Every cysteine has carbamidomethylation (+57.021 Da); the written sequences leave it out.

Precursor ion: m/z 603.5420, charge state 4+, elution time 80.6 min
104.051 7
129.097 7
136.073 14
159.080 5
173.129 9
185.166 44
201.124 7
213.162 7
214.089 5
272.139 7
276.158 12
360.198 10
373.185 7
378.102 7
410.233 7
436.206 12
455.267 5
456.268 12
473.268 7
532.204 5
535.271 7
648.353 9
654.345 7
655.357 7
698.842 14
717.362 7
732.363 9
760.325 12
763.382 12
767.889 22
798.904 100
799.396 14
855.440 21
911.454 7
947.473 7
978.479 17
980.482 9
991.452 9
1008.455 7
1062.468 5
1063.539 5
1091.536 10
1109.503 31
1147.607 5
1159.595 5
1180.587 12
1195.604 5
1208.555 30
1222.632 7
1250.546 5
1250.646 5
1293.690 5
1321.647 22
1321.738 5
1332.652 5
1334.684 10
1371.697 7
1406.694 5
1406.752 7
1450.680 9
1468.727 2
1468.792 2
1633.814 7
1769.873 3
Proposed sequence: SLDM[Oxidation]DSIVAEVRAQYEDIANR
Posterior probability: 90%
Alternatives: -
Modified residues: oxidation on M4 | Elemental formula: C100H163N29O38S | Calculated monoisotopic mass: 2410.1435 Da | Error: -1.9 ppm | Cleavages seen: 9 of 20 | Neutral mass: 2410.139 Da | Order not shown by the fragments: S1-L2, D3-I7, V11-R12, Q14-Y15, E16-I18, A19-R21
Assignments: Imm-M at 104.051; Imm-Y at 136.073; a2 at 173.129; b2 at 201.124; y2-NH3 at 272.139; y3 at 360.198; y6 at 717.362; y12^2+ at 732.363; b7-H2O at 760.325; y13^2+ at 767.889; y8-NH3 at 991.452; y8 at 1008.455; y9-NH3 at 1062.468; b12 at 1332.652; y11 at 1334.684; y14 at 1633.814

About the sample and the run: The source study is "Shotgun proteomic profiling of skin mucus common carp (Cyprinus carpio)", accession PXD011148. This sample is of Cyprinus carpio origin. Sample conditions: material: skin mucus; treatment: non-exposed control; group: non-exposed control. The peptides come from proteins digested with trypsin. The instrument was TripleTOF 5600.